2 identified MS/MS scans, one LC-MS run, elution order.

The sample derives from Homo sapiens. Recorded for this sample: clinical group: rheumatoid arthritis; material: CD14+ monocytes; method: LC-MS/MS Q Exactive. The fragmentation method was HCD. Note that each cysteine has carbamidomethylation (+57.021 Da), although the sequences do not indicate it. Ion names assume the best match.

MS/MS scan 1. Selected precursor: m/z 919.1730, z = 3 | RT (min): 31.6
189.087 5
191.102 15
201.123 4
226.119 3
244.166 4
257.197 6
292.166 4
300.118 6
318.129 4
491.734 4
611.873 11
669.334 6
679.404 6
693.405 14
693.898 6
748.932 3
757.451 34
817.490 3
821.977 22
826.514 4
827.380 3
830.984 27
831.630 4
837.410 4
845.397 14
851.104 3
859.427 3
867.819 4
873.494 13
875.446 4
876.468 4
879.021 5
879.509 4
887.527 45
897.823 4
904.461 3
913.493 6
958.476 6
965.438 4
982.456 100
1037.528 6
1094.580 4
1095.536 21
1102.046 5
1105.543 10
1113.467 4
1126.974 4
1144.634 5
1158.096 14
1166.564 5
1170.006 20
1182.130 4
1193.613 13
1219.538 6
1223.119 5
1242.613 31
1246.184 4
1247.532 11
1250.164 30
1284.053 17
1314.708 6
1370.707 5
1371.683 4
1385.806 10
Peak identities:
669.334	y5
982.456	y8 +PSE
491.734	y8²⁺
1095.536	y9 +L
1242.613	y10 +F
1370.707	y11 +K
1037.528	y16²⁺
1158.096	y18²⁺ +QI
1193.613	y19²⁺ +A
1250.164	y20²⁺ +L
876.468	y21³⁺ +K
257.197	b2 +KK
611.873	b10²⁺
1385.806	b11 +Y
693.405	b11²⁺
757.451	b12²⁺ +K
830.984	b13²⁺ +F
887.527	b14²⁺ +L
965.438	y8-NH3
748.932	b12-NH3²⁺
821.977	b13-H2O²⁺
879.021	b14-NH3²⁺
913.493	p-NH3³⁺
292.166	YK internal
Candidate: KKLAQIRQQQYKFLPSELRDEH
Assignment confidence: 90%
Modified residues: none | Formula: C123H199N37O35 | Calculated mass: 2754.4929 Da | From protein: Talin-1 (TLN1, Q9Y490) | Residues the ladder does not order: Q5-I6, R7-Q10, P15-E17, L18-H22

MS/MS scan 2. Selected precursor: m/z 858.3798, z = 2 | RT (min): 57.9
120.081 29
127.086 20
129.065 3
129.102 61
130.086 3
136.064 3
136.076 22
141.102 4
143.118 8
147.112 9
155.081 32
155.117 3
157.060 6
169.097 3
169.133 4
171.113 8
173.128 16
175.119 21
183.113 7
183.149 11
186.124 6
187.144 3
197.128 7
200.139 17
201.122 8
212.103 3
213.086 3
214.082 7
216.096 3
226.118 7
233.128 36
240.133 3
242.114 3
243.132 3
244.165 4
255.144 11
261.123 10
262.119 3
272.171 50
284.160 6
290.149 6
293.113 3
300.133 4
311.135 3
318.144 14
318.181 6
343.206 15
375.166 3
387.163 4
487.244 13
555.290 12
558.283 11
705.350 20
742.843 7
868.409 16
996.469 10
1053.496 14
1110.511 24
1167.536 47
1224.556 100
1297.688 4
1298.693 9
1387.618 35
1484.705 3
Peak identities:
487.244	y4
558.283	y5 +A
705.350	y6 +F
868.409	y7 +Y
996.469	y8 +Q
1053.496	y9 +G
1110.511	y10 +G
1167.536	y11 +G
1224.556	y12 +G
1387.618	y13 +Y
742.843	y14²⁺ +P
157.060	b2-H2O
214.082	b3-H2O
311.135	b4-H2O
127.086	GP-CO internal
155.081	GP internal
200.139	AK internal
226.118	PQ internal
233.128	PY-CO internal
242.114	SGP internal
261.123	PY internal
318.144	GPY internal
375.166	GPYG internal
120.081	imm. F
136.076	imm. Y
Candidate: SSGPYGGGGQYFAKPQN[Deamidated]
Assignment confidence: 85%
Modified residues: deamidation on N17 | Formula: C76H106N20O26 | Calculated mass: 1714.7587 Da | From protein: Heterogeneous nuclear ribonucleoprotein A1-like 2 (HNRNPA1L2, Q32P51) | Residues the ladder does not order: S1-G3, K14-N17